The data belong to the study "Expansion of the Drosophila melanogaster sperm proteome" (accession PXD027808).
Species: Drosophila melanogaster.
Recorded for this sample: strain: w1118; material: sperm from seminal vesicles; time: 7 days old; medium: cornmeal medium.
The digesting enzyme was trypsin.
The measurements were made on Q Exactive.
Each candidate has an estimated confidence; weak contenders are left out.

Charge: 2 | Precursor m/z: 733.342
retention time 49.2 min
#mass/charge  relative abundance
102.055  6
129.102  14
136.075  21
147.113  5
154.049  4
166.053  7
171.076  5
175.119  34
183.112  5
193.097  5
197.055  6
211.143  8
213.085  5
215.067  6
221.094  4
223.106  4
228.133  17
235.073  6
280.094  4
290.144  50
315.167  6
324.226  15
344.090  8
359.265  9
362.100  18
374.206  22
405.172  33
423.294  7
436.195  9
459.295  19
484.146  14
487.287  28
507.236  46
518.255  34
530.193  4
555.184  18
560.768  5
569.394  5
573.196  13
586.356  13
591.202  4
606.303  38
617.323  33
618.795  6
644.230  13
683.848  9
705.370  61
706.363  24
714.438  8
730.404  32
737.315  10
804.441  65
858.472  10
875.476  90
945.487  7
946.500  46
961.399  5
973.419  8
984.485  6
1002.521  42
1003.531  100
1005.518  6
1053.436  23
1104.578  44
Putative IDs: {"[+42.0106]-GDM[+15.9949]TGAAVVVATC[+57.0215]R": "50%"}
Matched peaks:
- 175.119: y1
- 197.055: b2-18
- 215.067: b2
- 344.090: b3-18
- 362.100: b3
- 436.195: y3
- 507.236: y4
- 573.196: b6-18
- 591.202: b6
- 606.303: y5
- 644.230: b7-18
- 705.370: y6
- 804.441: y7
- 875.476: y8
- 946.500: y9
- 1003.531: y10
- 1104.578: y11